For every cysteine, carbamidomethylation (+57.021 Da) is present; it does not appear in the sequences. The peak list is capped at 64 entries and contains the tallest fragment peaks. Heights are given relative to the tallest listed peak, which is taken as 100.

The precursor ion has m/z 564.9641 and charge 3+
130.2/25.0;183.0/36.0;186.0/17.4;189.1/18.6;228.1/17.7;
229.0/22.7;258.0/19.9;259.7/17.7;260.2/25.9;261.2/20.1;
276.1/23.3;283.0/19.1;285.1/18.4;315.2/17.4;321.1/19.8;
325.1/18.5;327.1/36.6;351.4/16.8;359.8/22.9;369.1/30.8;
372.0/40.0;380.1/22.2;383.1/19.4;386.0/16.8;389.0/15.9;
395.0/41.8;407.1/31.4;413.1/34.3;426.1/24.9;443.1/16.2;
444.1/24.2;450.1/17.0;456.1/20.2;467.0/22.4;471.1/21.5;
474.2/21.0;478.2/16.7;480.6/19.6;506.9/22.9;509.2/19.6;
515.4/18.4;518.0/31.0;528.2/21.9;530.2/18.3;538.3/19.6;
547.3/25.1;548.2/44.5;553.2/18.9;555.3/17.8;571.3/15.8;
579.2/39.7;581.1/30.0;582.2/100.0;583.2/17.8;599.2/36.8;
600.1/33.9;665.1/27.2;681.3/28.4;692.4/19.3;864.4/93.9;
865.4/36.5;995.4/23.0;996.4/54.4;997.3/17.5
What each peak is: y_2 +LK at 260.2, y_3 +F at 407.1, y_4 +A at 478.2, y_5 +T at 579.2, y_6 +I at 692.4, y_8 +GD at 864.4, y_9 +M at 995.4, y_10(2+) +V at 548.2, b_2 +QV at 228.1, b_4 +AN at 413.1, b_5 +W at 599.2, b_8(2+) +VMG at 444.1, b_5-NH3 at 582.2, b_5-NH3 M+1 at 583.2, y_8 M+1 at 865.4
Plausible peptides:
  QVANWVMGDITAFLK, 99%
Mods: none | Formula: C78H121N19O21S | Calculated mass: 1691.8705 Da | Precursor mass error: -0.0 ppm | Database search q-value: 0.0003 | From protein: Aspartyl/glutamyl-tRNA(Asn/Gln) amidotransferase subunit B (gatB, Q10XY9) | Residues: 359-373 | Organism: Trichodesmium erythraeum | Measured neutral mass: 1691.870 Da | Order taken from the database: Q1-V2, A3-N4, L14-K15

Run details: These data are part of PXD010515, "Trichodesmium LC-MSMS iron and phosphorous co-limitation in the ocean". Organism of origin: Trichodesmium erythraeum IMS101. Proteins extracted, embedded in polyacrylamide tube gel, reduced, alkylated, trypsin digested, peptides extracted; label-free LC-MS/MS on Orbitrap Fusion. Sample conditions: strain: IMS101. Proteins were digested with trypsin. Which instrument? Orbitrap Fusion. MS2 resolution: low (0.5 m/z tolerance).